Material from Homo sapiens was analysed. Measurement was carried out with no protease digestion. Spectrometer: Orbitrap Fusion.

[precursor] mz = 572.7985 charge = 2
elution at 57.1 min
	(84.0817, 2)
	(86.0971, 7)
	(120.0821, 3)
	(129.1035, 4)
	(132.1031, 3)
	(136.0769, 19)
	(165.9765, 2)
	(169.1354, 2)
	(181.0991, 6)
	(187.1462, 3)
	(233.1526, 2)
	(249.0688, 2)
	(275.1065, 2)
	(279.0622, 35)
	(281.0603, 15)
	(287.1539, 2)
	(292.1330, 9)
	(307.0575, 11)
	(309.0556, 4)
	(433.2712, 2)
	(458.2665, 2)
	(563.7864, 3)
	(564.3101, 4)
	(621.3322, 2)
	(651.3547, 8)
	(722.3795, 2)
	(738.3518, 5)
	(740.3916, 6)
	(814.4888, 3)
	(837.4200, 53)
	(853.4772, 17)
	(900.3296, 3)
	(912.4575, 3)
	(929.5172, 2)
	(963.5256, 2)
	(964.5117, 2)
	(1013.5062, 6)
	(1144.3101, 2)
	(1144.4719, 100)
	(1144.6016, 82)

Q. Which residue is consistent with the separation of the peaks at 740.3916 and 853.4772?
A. The gap amounts to 113.0856; the matching residue is leucine or isoleucine (L/I) at residue mass 113.0841.

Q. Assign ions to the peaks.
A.
132.1031	y1 +L
233.1526	y2 +T
740.3916	y6
853.4772	y7 +L
292.1330	b2 +YQ
912.4575	b7
1013.5062	b8 +T
722.3795	y6-H2O
963.5256	y8-H2O
964.5117	y8-NH3
275.1065	b2-NH3
1144.6016	precursor
84.0817	immonium K-NH3
86.0971	immonium L/I
136.0769	immonium Y

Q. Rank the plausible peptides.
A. YQLSKEYTL
Assignment confidence: confident, 99%
Also possible: none found

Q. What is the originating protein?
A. Tyrosine--tRNA ligase, cytoplasmic (YARS1, P54577), residues 123 to 131.

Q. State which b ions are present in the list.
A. b2, b7 and b8.

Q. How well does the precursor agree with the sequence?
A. Calculated m/z: 572.7979; error: +1.1 ppm.